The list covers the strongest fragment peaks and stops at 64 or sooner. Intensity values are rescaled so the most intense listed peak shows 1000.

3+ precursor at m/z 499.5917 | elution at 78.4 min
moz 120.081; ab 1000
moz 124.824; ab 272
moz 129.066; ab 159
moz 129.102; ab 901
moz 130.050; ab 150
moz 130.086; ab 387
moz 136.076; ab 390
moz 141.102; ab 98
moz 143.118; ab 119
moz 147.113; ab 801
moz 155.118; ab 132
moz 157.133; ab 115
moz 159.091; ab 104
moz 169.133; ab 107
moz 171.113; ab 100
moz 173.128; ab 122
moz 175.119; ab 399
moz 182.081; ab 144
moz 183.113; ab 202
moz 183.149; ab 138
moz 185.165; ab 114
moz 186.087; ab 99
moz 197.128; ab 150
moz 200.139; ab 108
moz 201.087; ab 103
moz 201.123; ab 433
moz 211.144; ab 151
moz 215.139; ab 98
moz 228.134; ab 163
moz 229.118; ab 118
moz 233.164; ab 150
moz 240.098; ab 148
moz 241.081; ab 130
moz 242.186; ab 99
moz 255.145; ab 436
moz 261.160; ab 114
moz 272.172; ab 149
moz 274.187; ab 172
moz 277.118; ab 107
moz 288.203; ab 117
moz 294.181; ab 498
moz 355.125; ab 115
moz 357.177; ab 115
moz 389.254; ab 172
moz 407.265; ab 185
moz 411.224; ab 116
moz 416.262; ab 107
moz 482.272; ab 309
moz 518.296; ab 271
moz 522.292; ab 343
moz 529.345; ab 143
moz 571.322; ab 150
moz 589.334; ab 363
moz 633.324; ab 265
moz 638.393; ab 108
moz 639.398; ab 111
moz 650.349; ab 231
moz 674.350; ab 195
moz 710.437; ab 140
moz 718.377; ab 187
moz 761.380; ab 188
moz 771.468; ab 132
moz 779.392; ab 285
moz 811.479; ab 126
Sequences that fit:
1) KLFEAEEQDLFK (99%)
Precursor mass error: -1.7 ppm | Explained intensity: 47% | Backbone bonds with an ion: 10 of 11 | Source protein: EH domain-containing protein 1 (EHD1, Q9H4M9) | Residues: 269-280 | Taxon: Homo sapiens | Neutral mass: 1495.753 Da
Assigned peaks: 147.11 -> y1, 294.18 -> y2, 407.27 -> y3, 522.29 -> y4, 650.35 -> y5, 779.39 -> y6, 242.19 -> b2, 389.25 -> b3, 518.30 -> b4, 589.33 -> b5, 718.38 -> b6, 129.10 -> y1-H2O, 130.09 -> y1-NH3, 633.32 -> y5-NH3, 761.38 -> y6-H2O, 571.32 -> b5-H2O, 357.18 -> internal QDL, 120.08 -> F immonium

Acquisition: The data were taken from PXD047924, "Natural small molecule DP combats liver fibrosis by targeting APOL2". The sample analysed here came from Homo sapiens. Conditions of this sample: strain: LX-2; material: hepatic stellate cell lysate (in vitro labeling); comparison: 10 µM DP-PT probe versus 10 µM DP-PT probe plus 50 µM DP. Digestion enzyme: trypsin. Run on Q Exactive, fragmented with HCD.